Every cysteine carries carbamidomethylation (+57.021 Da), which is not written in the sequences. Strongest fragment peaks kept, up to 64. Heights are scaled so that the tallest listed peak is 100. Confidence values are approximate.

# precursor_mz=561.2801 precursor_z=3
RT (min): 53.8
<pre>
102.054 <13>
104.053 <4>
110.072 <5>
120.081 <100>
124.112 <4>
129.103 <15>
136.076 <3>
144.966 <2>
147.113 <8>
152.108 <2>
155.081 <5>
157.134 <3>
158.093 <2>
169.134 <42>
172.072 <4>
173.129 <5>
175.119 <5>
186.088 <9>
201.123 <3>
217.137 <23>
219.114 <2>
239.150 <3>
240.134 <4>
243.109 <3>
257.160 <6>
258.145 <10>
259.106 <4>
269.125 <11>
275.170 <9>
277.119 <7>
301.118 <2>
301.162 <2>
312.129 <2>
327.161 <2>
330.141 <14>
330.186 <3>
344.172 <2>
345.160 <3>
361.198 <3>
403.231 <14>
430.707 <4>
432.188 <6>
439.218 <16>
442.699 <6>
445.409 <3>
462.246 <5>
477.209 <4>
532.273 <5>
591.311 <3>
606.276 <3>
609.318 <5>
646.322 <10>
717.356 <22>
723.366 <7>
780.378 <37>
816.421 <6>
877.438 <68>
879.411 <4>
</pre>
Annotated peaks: [(102.054, "E immonium"), (120.081, "F immonium"), (129.103, "y1-H2O"), (147.113, "y1"), (173.129, "a2"), (201.123, "b2"), (240.134, "b3-H2O"), (243.109, "int(GNA)"), (257.160, "y2-H2O"), (258.145, "b3"), (259.106, "int(SGN)"), (275.170, "y2"), (330.141, "int(SGNA)"), (403.231, "y4"), (532.273, "y5"), (646.322, "y6"), (717.356, "y7"), (816.421, "y8")]
Likeliest peptide: ISGNAFFEVANEGAQK [very strong, 99%]
PTMs: none
Bond coverage: 9 of 15
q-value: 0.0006
Protein match: Periplasmic binding protein domain-containing protein (HMPREF9195_00529, A0AA87NTS4)
Precursor neutral mass: 1680.818 Da
Residues whose order the peaks leave open: I1-S2, N4-E8, G13-A14

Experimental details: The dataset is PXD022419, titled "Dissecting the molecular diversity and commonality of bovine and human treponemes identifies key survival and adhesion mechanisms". Conditions of this sample: material: cell pellet. The digest was prepared with trypsin. Acquisition was done on Q Exactive.